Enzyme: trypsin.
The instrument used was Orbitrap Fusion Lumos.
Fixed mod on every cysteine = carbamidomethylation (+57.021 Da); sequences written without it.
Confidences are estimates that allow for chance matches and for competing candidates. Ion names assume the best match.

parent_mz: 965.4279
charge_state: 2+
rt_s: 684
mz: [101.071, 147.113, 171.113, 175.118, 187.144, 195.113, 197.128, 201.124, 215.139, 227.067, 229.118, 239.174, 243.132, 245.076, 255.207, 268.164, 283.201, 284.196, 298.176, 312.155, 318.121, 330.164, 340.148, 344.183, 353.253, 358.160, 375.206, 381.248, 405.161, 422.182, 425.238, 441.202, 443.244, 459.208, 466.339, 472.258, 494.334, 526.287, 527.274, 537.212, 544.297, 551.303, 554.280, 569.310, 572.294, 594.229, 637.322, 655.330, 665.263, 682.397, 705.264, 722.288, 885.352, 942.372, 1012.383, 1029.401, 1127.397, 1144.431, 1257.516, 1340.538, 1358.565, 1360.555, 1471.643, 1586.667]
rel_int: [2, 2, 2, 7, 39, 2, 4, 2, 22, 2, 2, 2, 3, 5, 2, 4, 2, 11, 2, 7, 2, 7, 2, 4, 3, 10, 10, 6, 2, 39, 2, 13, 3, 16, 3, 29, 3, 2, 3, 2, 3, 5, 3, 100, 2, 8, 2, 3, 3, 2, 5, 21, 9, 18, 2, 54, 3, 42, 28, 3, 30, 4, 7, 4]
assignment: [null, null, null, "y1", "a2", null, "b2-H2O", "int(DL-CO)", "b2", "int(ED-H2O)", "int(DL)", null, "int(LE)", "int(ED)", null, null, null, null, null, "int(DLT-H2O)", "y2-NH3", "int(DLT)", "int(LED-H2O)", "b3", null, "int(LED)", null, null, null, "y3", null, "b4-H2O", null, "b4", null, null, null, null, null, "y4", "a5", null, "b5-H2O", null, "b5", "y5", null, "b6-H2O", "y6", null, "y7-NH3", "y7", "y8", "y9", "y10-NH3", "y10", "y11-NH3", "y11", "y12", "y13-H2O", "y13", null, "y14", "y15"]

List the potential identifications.
  TLEDLTLDSGYGAGDSCR: very strong

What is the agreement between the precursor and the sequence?
From the calculated m/z, 965.4284, an error of -0.5 ppm follows.

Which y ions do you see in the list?
y1, y3, y4, y5, y6, y7, y8, y9, y10, y11, y12, y13, y14 and y15.

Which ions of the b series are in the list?
b2, b3, b4 and b5.